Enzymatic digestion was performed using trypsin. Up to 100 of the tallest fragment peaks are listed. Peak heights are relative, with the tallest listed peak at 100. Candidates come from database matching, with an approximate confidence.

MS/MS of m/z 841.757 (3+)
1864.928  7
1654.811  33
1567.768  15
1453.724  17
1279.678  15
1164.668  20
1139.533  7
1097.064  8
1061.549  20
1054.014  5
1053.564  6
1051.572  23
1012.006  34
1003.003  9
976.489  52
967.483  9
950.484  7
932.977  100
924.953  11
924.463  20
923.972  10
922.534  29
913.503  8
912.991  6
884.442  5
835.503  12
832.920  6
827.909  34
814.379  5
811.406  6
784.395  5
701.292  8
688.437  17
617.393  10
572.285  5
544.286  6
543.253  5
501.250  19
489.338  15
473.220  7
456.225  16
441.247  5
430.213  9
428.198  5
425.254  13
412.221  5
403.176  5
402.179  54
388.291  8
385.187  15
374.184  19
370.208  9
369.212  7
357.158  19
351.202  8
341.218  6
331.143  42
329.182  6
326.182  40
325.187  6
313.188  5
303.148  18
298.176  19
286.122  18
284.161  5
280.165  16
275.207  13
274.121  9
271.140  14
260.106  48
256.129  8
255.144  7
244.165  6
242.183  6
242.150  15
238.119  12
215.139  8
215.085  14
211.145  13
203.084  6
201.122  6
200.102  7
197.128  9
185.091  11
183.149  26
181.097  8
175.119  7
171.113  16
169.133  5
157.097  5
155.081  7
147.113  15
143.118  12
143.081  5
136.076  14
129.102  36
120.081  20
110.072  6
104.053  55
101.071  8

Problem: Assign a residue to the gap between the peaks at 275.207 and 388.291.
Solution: The spacing comes out at 113.084. That corresponds to leucine or isoleucine (L/I), residue mass 113.084.

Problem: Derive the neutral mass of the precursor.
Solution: Mass (neutral) 2522.249 Da, computed as (m/z − 1.00728) × 3.

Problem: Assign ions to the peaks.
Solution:
- y1, 147.11
- y2, 275.21
- y3, 388.29
- y4, 489.34
- y5, 617.39
- y6, 688.44
- y7, 835.50
- y8, 922.53
- y9, 1051.57
- y10, 1164.67
- y11, 1279.68
- y12, 1453.72
- y13, 1567.77
- y13(2+), 784.40
- y14, 1654.81
- y14(2+), 827.91
- y15(2+), 884.44
- y16, 1864.93
- y16(2+), 932.98
- y17(2+), 976.49
- y18(2+), 1012.01
- y19(2+), 1061.55
- y20(2+), 1097.06
- b3, 260.11
- b4, 331.14
- b5, 402.18
- b6, 501.25
- b7, 572.29
- y1-18, 129.10
- y16-18(2+), 923.97
- y16-17(2+), 924.46
- y17-18(2+), 967.48
- y18-18(2+), 1003.00
- a2, 101.07
- a4, 303.15
- a5, 374.18
- a7, 544.29
- internal-AA, 143.08
- internal-AV-28, 143.12
- internal-SP-28, 157.10
- internal-AV, 171.11
- internal-PI-28, 183.15
- internal-SP, 185.09
- internal-TL-18, 197.13
- internal-AQ, 200.10
- internal-IS, 201.12
- internal-MA, 203.08
- internal-PI, 211.15
- internal-TL, 215.14
- internal-ASP-18, 238.12
- internal-AAV, 242.15
- internal-ASP, 256.13
- internal-MAA, 274.12
- internal-SPI-18, 280.17
- internal-SPI, 298.18
- internal-AAVA, 313.19
- internal-AVAS, 329.18
- internal-ASPI, 369.21
- internal-PISN, 412.22
- internal-PISNC(+71.04)D, 701.29
- imm(M), 104.05
- imm(F), 120.08

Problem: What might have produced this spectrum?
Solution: AGMAAVASPISNC(+71.04)DLESFAQTLKK (fairly confident)

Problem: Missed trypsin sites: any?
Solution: Uncut after K23; total 1.